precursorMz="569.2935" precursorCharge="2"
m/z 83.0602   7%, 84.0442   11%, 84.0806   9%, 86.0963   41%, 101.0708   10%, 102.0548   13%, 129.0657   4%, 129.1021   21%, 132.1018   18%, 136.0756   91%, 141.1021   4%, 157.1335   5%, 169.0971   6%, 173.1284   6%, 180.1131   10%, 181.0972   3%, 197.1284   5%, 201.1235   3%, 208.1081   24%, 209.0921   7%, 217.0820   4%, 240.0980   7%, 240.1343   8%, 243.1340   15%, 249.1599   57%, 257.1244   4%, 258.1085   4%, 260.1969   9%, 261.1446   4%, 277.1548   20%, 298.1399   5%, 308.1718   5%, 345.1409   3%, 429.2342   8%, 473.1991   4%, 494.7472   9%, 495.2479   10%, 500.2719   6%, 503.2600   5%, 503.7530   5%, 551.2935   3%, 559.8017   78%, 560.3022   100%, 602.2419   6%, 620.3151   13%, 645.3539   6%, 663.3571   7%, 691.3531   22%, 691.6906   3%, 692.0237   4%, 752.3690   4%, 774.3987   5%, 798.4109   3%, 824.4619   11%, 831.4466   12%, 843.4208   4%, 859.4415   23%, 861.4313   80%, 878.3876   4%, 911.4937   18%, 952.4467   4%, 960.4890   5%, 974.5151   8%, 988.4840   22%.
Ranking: {"YLSEQQEKL": "very strong, 99%"}
Chemical formula: C50H80N12O18
Error: +1.0 ppm
Matched intensity: 46%
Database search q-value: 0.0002
Source protein: Protein hinderin (KIAA1328, Q86T90)
Taxon: Homo sapiens
Residues the ladder does not order: Q5-E7
Peak annotations: 84.0442 imm E-H2O; 84.0806 imm K-NH3; 86.0963 imm L/I; 101.0708 imm Q; 102.0548 imm E; 132.1018 y1; 136.0756 imm Y; 173.1284 internal LS-CO; 201.1235 internal LS; 217.0820 internal SE; 240.0980 internal EQ-H2O; 249.1599 a2; 257.1244 internal QQ; 258.1085 internal EQ; 260.1969 y2; 277.1548 b2; 345.1409 internal SEQ; 473.1991 internal SEQQ; 500.2719 y4-NH3; 645.3539 y5; 774.3987 y6; 843.4208 y7-H2O; 861.4313 y7; 878.3876 b7; 974.5151 y8

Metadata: The biological material was derived from Homo sapiens. Conditions of this sample: run type: fraction series; strain: SK-N-MC expressing HLA-A*02:01; material: cells; health: Ewing sarcoma; treatment: interferon gamma; dose: 100 IU/mL; time: 24 h; extract: HLA class I peptides (bb7.2 immunoprecipitation); fraction: 3. Data were acquired on peptides that had not been treated with a protease. The peptide ions were fragmented by HCD; the mass spectrometer was Orbitrap Fusion.